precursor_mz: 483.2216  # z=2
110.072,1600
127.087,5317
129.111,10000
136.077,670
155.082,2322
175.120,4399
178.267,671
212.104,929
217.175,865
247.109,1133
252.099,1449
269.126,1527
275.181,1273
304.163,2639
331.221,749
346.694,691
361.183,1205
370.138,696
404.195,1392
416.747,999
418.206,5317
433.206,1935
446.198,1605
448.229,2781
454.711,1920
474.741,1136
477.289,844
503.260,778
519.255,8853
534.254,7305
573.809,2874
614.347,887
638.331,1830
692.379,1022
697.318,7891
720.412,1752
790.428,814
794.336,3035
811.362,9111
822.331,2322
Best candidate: GPNYTEER
Match confidence: very strong
Other possibilities: -
PTMs: none | Formula: C40H60N12O16 | Theoretical neutral mass: 964.4250 Da | Cleavages seen: 7 of 7 | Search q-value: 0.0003 | Precursor neutral mass: 964.429 Da
Identified fragments:
175.12  y1 +R
304.16  y2 +E
433.21  y3 +E
534.25  y4 +T
697.32  y5 +Y
811.36  y6 +N
454.71  y7(2+) +P
155.08  b2 +GP
269.13  b3 +N
794.34  y6-NH3
446.20  y7-NH3(2+)
252.10  b3-NH3
127.09  a2
212.10  internal-PN
136.08  imm(Y)

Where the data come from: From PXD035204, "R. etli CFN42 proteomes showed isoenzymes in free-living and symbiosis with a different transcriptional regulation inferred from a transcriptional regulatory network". The specimen is from Rhizobium etli CFN 42. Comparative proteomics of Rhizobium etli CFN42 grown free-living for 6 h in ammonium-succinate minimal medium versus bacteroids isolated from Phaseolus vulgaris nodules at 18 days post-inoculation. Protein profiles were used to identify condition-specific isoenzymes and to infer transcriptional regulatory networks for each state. Experimental condition: strain: CFN42; material: bacteroids from root nodules; setting: symbiosis with Phaseolus vulgaris; time: 18 days post-inoculation. The protease used was trypsin. Run on LTQ, fragmented with HCD.